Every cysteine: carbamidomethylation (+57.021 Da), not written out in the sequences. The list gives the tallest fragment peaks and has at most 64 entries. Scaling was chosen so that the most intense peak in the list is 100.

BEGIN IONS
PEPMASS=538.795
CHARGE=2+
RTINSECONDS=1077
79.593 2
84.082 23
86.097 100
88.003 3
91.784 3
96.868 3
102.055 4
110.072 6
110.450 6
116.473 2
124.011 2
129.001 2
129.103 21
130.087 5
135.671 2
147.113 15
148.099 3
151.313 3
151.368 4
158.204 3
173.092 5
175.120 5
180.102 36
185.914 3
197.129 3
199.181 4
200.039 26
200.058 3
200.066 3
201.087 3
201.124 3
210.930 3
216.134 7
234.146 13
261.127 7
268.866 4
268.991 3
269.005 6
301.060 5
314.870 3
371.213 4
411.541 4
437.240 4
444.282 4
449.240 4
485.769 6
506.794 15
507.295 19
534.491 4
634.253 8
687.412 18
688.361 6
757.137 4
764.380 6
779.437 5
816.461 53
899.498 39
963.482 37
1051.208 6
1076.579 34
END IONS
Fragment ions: 147.113 (y1 +K) | 234.146 (y2 +S) | 444.282 (y4 +PL) | 687.412 (y6 +SR) | 816.461 (y7 +E) | 963.482 (y8 +M(ox)) | 261.127 (b2 +IM(ox)) | 129.103 (y1-H2O) | 130.087 (y1-NH3) | 216.134 (y2-H2O) | 899.498 (y8-CH4SO) | 197.129 (b2-CH4SO) | 779.437 (b7-CH4SO) | 506.794 (precursor-CH4SO(2+)) | 1076.579 (precursor) | 201.124 (int LS) | 84.082 (immonium K-NH3) | 86.097 (immonium L/I) | 102.055 (immonium E)
Sequences that fit:
  IM(ox)ESRPLSK [high, 99%]
Chemical formula: C45H81N13O15S | Matched intensity: 64% | Bond coverage: 6 of 8 | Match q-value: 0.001 | Stretches of unproven order: S4-R5, P6-L7

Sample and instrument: Sample details: organism: Treponema phagedenis; material: cell pellet. Proteins were cut into peptides with trypsin. MS used: Q Exactive.